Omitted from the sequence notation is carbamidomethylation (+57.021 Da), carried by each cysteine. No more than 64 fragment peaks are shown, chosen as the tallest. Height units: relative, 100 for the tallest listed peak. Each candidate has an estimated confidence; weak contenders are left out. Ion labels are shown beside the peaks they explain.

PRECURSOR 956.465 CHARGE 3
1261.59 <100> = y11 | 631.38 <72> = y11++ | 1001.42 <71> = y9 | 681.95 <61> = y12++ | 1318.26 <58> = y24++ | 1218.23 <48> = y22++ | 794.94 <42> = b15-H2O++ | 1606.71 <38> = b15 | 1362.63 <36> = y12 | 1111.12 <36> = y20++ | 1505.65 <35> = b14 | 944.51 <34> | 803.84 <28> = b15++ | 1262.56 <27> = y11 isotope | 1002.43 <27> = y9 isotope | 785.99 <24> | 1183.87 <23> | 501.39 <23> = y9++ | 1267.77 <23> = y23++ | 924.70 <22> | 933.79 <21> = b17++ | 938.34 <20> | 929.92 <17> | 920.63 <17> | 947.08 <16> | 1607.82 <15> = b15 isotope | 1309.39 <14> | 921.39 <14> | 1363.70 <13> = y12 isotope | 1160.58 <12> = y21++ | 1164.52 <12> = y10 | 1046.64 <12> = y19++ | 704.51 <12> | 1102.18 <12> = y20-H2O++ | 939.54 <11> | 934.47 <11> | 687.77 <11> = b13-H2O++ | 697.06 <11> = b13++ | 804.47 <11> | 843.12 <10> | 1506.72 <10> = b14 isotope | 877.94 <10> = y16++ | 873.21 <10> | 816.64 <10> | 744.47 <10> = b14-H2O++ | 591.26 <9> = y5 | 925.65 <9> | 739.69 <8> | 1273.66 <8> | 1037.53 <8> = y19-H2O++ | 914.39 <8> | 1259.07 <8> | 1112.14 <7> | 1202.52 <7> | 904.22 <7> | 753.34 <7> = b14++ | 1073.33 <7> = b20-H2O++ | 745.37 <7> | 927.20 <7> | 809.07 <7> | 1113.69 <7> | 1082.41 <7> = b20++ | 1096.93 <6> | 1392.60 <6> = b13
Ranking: {"TMTVDVESSYAHALTPYPAEITQSQK": 0.99}
Modifications: none
From protein: Dolichyl-diphosphooligosaccharide--protein glycosyltransferase subunit 1 (CGI_10023347, K1QWZ6)
Location: 120-145
Measured neutral mass: 2866.373 Da
Order taken from the database: T1-M2, S8-Y10, A11-A13, P18-E20, T22-K26

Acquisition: The sample originates from Magallana gigas. Sample conditions: material: gill mitochondria; extract: phosphoprotein-enriched mitochondrial proteins. Protease: trypsin. Fragment masses are of low resolution, good to about 0.5 m/z.